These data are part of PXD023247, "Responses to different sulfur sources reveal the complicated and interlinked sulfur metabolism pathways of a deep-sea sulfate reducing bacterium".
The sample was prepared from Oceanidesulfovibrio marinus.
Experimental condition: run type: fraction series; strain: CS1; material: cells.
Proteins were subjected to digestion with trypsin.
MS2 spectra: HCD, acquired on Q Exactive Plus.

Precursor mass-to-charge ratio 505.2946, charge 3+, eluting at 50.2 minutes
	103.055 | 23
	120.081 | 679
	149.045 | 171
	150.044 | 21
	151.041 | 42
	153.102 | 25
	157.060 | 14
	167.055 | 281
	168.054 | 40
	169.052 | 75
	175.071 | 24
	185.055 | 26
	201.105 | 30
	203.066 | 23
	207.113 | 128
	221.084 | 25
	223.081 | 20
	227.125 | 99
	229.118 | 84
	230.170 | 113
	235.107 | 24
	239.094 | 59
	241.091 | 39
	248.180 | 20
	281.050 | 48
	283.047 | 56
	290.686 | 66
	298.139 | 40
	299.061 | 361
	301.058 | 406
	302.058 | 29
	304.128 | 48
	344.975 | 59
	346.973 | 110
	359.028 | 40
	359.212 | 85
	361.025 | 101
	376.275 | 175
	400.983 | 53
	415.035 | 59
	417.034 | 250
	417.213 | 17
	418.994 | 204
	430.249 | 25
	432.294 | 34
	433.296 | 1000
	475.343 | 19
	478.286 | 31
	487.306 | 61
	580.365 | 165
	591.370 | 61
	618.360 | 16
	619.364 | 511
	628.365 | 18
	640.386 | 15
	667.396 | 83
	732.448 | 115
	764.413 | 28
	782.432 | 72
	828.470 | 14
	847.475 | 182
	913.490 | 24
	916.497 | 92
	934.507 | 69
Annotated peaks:
ion	m/z
y1 +K[TMT6plex]	376.275
y2 +G	433.296
y3 +F	580.365
y3++	290.686
y4 +S	667.396
b1 +[TMT6plex]-E	359.212
b3 +FI	619.364
b4 +L	732.448
b5 +D	847.475
b6 +S	934.507
y5-H2O	764.413
b6-H2O	916.497
a2	478.286
a3	591.370
int(DS-CO)	175.071
int(DS-H2O)	185.055
int(DS)	203.066
int(SF-CO)	207.113
int(LD)	229.118
int(SF)	235.107
imm F	120.081
whole tag	230.170
Call: [TMT6plex]-EFILDSFGK[TMT6plex], 99%
Mods: a TMT 6/10/11-plex tag on the N-terminus and a TMT 6/10/11-plex tag on K9; Intensity explained: 54%; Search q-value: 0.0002; Precursor neutral mass: 1512.862 Da